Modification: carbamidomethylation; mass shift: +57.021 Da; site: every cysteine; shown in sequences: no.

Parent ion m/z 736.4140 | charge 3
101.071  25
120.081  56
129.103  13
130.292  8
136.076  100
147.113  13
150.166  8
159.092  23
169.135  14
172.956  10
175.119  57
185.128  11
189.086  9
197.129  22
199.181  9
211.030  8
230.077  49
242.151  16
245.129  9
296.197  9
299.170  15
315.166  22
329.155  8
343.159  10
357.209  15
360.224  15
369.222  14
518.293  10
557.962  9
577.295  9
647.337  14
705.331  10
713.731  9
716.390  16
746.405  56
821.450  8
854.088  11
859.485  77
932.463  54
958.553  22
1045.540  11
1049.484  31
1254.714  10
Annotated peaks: y1 +R = 175.119 | y4 +TIE = 518.293 | y5 +E = 647.337 | y6 +V = 746.405 | y7 +L = 859.485 | y8 +V = 958.553 | y5-H2O²⁺ = 315.166 | a2 = 199.181 | immonium Q = 101.071
Sequence: LLQAGGELPELQVLVETIER
Confidence in the match: 90%
PTMs: none
Chemical formula: C98H167N25O32
Monoisotopic mass: 2206.2209 Da
Precursor error: -0.3 ppm
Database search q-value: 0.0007
Organism: Trypanosoma brucei
Neutral mass: 2206.220 Da
Order taken from the database: L1-Q12, T17-E19

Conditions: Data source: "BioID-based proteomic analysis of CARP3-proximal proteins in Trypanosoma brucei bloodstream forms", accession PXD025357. Organism: Trypanosoma brucei. The peptides come from proteins digested with trypsin. The data come from Q Exactive. These are deconvoluted peaks, so an ion of higher charge, the precursor included, can appear at its 1+ m/z.